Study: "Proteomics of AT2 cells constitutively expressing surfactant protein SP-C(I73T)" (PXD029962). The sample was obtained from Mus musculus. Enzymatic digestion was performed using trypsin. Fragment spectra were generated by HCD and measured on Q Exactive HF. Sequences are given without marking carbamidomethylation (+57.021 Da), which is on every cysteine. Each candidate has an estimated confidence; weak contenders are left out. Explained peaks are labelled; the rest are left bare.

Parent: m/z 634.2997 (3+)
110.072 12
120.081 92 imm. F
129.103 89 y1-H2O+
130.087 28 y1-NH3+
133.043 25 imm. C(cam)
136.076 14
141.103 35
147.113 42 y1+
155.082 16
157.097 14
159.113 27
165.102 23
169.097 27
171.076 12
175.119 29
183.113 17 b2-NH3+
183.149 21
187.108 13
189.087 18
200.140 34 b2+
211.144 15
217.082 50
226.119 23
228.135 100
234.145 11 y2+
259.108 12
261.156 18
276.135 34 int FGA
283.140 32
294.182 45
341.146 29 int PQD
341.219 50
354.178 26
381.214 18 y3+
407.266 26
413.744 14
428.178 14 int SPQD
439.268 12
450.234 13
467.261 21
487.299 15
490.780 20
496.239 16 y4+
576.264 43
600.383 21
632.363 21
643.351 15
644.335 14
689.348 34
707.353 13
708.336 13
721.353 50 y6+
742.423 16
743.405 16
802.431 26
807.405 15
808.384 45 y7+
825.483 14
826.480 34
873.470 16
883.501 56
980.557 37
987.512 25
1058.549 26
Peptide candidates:
* AKEFGASECISPQDFSK [0.90]
Modified residues: only the fixed ones
Elemental formula: C82H125N21O29S
Protein match: Alcohol dehydrogenase class-3 (Adh5, P28474)
Position in protein: 232-248
Taxon: Mus musculus
Measured neutral mass: 1899.877 Da
Residues whose order the peaks leave open: A1-K2, E3-I10, P12-Q13
Likely interfering peptide: LPANALLGEENK, charge 2, m/z 634.85; its peaks: b2+ (211.144); y2+ (261.156); b5+ (467.261); y5+ (576.264); y6+ (689.348); y7+ (802.431); y8+ (873.470); y9+ (987.512); y10+ (1058.549)